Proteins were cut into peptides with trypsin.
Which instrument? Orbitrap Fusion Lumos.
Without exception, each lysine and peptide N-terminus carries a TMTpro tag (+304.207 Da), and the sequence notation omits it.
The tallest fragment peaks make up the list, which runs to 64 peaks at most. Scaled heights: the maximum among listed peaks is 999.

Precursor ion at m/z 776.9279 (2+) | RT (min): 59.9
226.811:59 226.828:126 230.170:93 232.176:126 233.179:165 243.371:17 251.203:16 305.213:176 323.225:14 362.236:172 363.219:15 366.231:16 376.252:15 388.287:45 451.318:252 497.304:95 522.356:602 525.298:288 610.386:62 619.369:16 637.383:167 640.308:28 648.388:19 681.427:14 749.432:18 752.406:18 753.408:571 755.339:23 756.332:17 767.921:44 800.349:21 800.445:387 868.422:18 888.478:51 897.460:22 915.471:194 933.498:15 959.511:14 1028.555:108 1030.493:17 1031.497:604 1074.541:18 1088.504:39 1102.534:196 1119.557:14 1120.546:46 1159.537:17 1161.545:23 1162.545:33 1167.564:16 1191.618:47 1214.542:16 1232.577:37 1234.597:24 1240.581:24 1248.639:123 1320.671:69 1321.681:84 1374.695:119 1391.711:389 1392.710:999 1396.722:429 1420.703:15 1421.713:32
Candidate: GYLDYDAK 99%
Error: -1.1 ppm
Explained intensity: 53%
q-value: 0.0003
Observed mass: 1551.841 Da
Residues whose order the peaks leave open: none
Annotated peaks:
226.811 59 unassigned
226.828 126 unassigned
230.170 93 unassigned
232.176 126 unassigned
233.179 165 unassigned
243.371 17 unassigned
251.203 16 unassigned
305.213 176 cleaved tag
323.225 14 unassigned
362.236 172 b1
363.219 15 unassigned
366.231 16 unassigned
376.252 15 unassigned
388.287 45 unassigned
451.318 252 y1
497.304 95 a2
522.356 602 y2
525.298 288 b2
610.386 62 a3
619.369 16 y3-H2O
637.383 167 y3
640.308 28 unassigned
648.388 19 unassigned
681.427 14 unassigned
749.432 18 unassigned
752.406 18 unassigned
753.408 571 b4
755.339 23 unassigned
756.332 17 unassigned
767.921 44 p-H2O^2+
800.349 21 unassigned
800.445 387 y4
868.422 18 unassigned
888.478 51 unassigned
897.460 22 y5-H2O
915.471 194 y5
933.498 15 unassigned
959.511 14 unassigned
1028.555 108 y6
1030.493 17 unassigned
1031.497 604 b6
1074.541 18 a7
1088.504 39 unassigned
1102.534 196 b7
1119.557 14 unassigned
1120.546 46 unassigned
1159.537 17 unassigned
1161.545 23 unassigned
1162.545 33 unassigned
1167.564 16 unassigned
1191.618 47 y7
1214.542 16 unassigned
1232.577 37 unassigned
1234.597 24 unassigned
1240.581 24 unassigned
1248.639 123 unassigned
1320.671 69 unassigned
1321.681 84 unassigned
1374.695 119 unassigned
1391.711 389 unassigned
1392.710 999 unassigned
1396.722 429 unassigned
1420.703 15 unassigned
1421.713 32 unassigned